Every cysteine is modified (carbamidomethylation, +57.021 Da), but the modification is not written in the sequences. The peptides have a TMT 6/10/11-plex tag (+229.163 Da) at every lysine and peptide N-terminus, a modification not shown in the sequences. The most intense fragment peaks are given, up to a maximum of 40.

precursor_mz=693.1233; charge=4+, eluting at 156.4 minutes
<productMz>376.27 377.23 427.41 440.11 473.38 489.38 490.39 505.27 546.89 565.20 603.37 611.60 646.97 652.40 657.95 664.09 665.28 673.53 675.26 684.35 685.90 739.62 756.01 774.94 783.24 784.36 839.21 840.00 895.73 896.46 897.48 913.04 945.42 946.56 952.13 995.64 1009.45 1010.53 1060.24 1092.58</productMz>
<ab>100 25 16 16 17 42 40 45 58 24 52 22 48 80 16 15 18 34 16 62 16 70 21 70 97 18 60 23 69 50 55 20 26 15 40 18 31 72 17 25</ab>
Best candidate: LTADDEAFLSANAGAILSQFEK (99%)
Elemental formula: C118[13C]8H199N27[15N]2O40
Calculated monoisotopic mass: 2768.4638 Da
Mass error: +0.1 ppm
Matched intensity: 56%
Backbone bonds with an ion: 11 of 21
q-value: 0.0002
Protein match: Protein LZIC (LZIC, Q8WZA0)
Residues whose order the peaks leave open: L1-A7, S10-A13, G14-A15
Matched peaks: {"376.27": "y1", "783.24": "y13(2+)", "652.40": "y3", "739.62": "y12(2+) or b12(2+)", "774.94": "b13(2+)", "895.73": "b16(2+)", "839.21": "b15(2+)", "646.97": "y10(2+) or b10(2+)", "505.27": "y2", "952.13": "b17(2+)", "673.53": "b11-H2O(2+)", "945.42": "b7", "377.23": "y1 13C", "1092.58": "b8", "611.60": "y9(2+)", "913.04": "y15(2+)", "995.64": "b18(2+)", "473.38": "b7(2+)", "946.56": "b7 13C"}

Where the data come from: The analysed material came from Homo sapiens. Enzyme: trypsin. Precursors were fragmented using CID; instrument: Orbitrap Fusion Lumos. Fragment m/z values are accurate only to about 0.5.